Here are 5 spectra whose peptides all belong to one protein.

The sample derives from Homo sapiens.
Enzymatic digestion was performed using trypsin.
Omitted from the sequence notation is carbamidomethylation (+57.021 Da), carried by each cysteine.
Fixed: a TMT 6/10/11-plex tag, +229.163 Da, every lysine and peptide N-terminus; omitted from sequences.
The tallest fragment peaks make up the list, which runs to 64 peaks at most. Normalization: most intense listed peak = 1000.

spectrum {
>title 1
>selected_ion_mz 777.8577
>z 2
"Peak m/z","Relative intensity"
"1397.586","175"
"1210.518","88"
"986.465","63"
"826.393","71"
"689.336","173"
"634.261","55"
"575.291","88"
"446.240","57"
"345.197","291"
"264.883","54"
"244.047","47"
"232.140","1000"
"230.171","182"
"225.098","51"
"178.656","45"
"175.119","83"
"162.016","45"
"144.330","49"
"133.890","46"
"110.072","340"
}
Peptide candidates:
1. DTENHTSHGDGR	confident, 99%
Ion assignments: 110.072 immonium H; 175.119 y1; 225.098 internal SH; 230.171 intact tag; 232.140 y2; 345.197 b1; 446.240 b2; 575.291 b3; 689.336 b4; 826.393 b5; 1210.518 y11

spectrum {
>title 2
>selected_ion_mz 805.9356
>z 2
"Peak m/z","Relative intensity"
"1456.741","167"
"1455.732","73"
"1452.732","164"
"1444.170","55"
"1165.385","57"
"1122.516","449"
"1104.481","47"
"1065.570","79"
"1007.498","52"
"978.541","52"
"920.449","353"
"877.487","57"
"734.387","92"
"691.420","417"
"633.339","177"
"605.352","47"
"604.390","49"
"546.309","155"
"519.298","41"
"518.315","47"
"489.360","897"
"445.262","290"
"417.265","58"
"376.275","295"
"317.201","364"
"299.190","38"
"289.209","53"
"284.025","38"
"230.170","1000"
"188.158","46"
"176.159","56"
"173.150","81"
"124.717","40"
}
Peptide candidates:
1. SQTSTADSDLK	confident, 99%
Ion assignments: 230.170 intact tag; 289.209 a1; 317.201 b1; 376.275 y1; 417.265 a2; 445.262 b2; 489.360 y2; 518.315 a3; 546.309 b3; 604.390 y3; 633.339 b4; 691.420 y4; 734.387 b5; 877.487 y6; 920.449 b7; 978.541 y7; 1007.498 b8; 1065.570 y8; 1104.481 b9-H2O; 1122.516 b9

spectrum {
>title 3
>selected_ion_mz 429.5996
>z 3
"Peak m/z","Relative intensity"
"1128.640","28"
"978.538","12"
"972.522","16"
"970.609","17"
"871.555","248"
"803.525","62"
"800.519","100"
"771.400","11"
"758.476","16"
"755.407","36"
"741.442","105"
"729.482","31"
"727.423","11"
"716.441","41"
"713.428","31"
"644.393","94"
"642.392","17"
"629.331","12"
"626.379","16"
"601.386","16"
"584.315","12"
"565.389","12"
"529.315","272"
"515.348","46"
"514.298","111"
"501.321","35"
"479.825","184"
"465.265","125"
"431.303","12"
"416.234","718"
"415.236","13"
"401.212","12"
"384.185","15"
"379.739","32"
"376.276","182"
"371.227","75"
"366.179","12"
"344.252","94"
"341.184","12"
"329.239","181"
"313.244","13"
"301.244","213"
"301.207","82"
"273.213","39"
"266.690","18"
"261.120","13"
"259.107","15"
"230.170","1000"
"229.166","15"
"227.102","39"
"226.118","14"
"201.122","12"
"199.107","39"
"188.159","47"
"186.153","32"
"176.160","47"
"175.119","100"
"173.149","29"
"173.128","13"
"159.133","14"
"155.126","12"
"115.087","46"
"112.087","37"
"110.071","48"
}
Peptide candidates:
1. ADIPERK	probable, 95%
Ion assignments: 112.087 immonium R-NH3; 199.107 internal PE-CO; 227.102 internal PE; 230.170 intact tag; 266.690 y2^2+; 273.213 a1; 301.207 b1; 371.227 y4-NH3^2+; 376.276 y1; 379.739 y4^2+; 416.234 b2; 501.321 a3; 515.348 y2-NH3; 529.315 b3; 626.379 b4; 644.393 y3-NH3; 727.423 a5; 741.442 y4-NH3; 755.407 b5; 758.476 y4; 871.555 y5

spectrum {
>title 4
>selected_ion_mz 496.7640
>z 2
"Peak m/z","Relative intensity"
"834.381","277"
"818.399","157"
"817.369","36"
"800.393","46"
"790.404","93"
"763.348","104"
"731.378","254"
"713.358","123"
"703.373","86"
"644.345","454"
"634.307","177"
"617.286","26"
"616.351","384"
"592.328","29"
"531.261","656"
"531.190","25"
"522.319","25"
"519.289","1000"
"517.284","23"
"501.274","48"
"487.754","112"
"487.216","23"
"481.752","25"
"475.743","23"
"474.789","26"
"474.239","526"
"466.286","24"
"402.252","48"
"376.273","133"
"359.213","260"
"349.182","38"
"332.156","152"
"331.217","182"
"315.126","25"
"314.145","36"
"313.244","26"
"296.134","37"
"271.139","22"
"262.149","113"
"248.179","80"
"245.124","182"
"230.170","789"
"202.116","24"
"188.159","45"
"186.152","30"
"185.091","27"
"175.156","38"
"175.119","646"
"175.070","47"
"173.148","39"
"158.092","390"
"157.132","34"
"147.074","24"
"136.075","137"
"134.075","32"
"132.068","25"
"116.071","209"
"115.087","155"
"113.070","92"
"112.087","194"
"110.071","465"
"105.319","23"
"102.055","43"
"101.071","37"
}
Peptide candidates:
1. EDGISSR	confident, 98%
Ion assignments: 102.055 immonium E; 112.087 immonium R-NH3; 158.092 y1-NH3; 175.070 internal SS; 175.119 y1; 230.170 intact tag; 245.124 y2-NH3; 262.149 y2; 331.217 a1; 332.156 y3-NH3; 349.182 y3; 359.213 b1; 474.239 b2; 487.754 precursor-H2O^2+; 501.274 y5-H2O; 519.289 y5; 531.261 b3; 616.351 a4; 617.286 y6-NH3; 644.345 b4; 731.378 b5; 800.393 b6-H2O

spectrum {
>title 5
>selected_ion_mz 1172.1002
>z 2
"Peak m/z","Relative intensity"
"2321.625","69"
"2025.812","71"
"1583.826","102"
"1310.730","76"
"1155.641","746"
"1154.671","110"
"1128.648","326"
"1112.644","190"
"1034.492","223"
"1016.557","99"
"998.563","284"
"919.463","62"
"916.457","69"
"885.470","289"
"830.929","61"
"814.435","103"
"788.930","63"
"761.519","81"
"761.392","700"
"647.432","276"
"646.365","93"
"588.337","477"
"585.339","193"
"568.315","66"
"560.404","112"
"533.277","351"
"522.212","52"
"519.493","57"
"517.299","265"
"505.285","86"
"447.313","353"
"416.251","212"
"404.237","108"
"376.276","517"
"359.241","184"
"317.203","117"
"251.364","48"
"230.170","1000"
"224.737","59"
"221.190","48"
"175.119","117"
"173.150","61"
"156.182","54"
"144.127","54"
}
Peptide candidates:
1. SSELDASDSSSSSNLSLAK	confident, 99%
Ion assignments: 230.170 intact tag; 317.203 b1; 376.276 y1; 404.237 b2; 447.313 y2; 505.285 a3; 533.277 b3; 560.404 y3; 646.365 b4; 647.432 y4; 761.392 b5; 919.463 b7; 1034.492 b8

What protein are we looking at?
MAP/microtubule affinity-regulating kinase 3 (MARK3, P27448).

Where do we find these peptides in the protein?
DTENHTSHGDGR (14-25), SSELDASDSSSSSNLSLAK (368-386), SQTSTADSDLK (436-446), EDGISSR (447-453), ADIPERK (481-487).

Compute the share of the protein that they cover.
56 of 753 residues; coverage 7%.